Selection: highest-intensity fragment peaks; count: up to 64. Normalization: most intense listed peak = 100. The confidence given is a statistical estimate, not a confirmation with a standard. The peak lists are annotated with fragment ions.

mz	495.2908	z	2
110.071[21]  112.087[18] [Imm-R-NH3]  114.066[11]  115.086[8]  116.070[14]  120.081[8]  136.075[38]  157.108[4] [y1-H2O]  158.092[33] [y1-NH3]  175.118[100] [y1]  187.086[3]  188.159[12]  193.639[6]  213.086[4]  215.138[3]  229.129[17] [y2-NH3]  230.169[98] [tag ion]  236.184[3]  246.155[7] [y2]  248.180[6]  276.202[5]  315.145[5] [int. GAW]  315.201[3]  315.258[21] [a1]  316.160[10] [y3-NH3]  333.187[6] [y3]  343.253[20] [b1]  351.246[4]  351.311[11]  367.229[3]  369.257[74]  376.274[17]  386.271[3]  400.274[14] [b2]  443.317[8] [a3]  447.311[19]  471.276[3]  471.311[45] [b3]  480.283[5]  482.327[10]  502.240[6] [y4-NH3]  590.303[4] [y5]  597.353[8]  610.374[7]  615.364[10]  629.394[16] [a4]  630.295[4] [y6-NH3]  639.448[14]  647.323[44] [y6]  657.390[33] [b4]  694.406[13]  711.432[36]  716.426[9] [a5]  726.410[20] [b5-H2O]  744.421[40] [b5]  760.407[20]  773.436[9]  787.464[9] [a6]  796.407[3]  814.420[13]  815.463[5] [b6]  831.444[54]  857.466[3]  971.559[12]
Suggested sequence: (tmt)-IGAWSAR 99%
Precursor mass error: +1.4 ppm; Share of listed intensity explained: 54%; Bond coverage: 6 of 6; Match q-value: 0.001

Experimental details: The origin of the sample is Nematostella vectensis. Sample details: material: decellularized mesoglea (extracellular matrix). Protease used: trypsin. Mass spectrometer used: Q Exactive.